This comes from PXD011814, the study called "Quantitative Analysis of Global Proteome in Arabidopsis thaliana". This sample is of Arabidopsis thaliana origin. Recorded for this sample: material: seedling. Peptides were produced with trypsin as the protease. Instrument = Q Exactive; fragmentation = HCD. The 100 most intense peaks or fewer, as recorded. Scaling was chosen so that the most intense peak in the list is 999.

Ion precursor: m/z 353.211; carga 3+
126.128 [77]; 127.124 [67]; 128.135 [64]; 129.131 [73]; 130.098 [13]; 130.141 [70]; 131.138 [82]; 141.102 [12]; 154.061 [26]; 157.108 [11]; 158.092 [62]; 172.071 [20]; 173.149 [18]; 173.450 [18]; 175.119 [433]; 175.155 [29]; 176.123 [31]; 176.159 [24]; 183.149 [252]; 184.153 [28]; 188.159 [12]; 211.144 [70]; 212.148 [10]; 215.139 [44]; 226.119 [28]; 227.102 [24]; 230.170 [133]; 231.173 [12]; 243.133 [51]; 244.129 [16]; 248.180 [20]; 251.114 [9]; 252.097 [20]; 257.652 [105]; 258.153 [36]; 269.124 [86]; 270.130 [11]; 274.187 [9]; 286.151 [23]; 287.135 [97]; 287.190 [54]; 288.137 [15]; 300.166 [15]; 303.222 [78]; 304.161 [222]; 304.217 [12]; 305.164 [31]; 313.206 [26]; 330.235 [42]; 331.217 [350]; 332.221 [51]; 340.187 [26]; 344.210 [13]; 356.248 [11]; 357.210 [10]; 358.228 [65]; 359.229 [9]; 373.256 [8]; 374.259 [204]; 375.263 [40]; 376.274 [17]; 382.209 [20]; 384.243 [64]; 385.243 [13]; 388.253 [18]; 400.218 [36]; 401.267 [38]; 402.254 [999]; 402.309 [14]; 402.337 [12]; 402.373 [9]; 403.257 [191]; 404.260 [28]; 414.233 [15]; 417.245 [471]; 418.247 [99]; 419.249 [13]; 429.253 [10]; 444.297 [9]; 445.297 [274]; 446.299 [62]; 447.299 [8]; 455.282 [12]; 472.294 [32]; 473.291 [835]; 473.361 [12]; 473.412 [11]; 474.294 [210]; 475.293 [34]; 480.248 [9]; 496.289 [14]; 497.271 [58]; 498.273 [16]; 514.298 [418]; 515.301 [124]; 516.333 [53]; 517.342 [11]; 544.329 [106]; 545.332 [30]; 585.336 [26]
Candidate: [TMT6plex]-TAAAPIER, secure, 99%
Mods: a TMT 6/10/11-plex tag on the N-terminus
Chemical formula: C43[13C]4H81N12[15N]O14
Monoisotopic mass: 1056.6130 Da
Backbone bonds with an ion: 7 of 7
Measured neutral mass: 1056.611 Da
Assignments: 126.128 = reporter ion | 127.124 = reporter ion | 128.135 = reporter ion | 129.131 = reporter ion | 130.141 = reporter ion | 131.138 = reporter ion | 157.108 = y1-H2O | 158.092 = y1-NH3 | 175.119 = y1 | 176.123 = y1 13C | 183.149 = int. PI-CO | 184.153 = int. PI-CO 13C | 211.144 = int. PI | 212.148 = int. PI 13C | 215.139 = int. IE-CO | 230.170 = cleaved tag | 231.173 = cleaved tag 13C | 243.133 = int. IE | 257.652 = y4++ | 258.153 = y4++ 13C | 286.151 = y2-H2O | 287.135 = y2-NH3 | 288.137 = y2-NH3 13C | 303.222 = a1 | 304.161 = y2 | 305.164 = y2 13C | 331.217 = b1 | 332.221 = b1 13C | 340.187 = int. PIE | 374.259 = a2 | 375.263 = a2 13C | 384.243 = b2-H2O | 385.243 = b2-H2O 13C | 400.218 = y3-NH3 | 402.254 = b2 | 417.245 = y3 | 418.247 = y3 13C | 419.249 = y3 13C2 | 445.297 = a3 | 446.299 = a3 13C | 447.299 = a3 13C2 | 455.282 = b3-H2O | 473.291 = b3 | 474.294 = b3 13C | 475.293 = b3 13C2 | 496.289 = y4-H2O | 497.271 = y4-NH3 | 498.273 = y4-NH3 13C | 514.298 = y4 | 515.301 = y4 13C | 516.333 = a4 | 517.342 = a4 13C | 544.329 = b4 | 545.332 = b4 13C | 585.336 = y5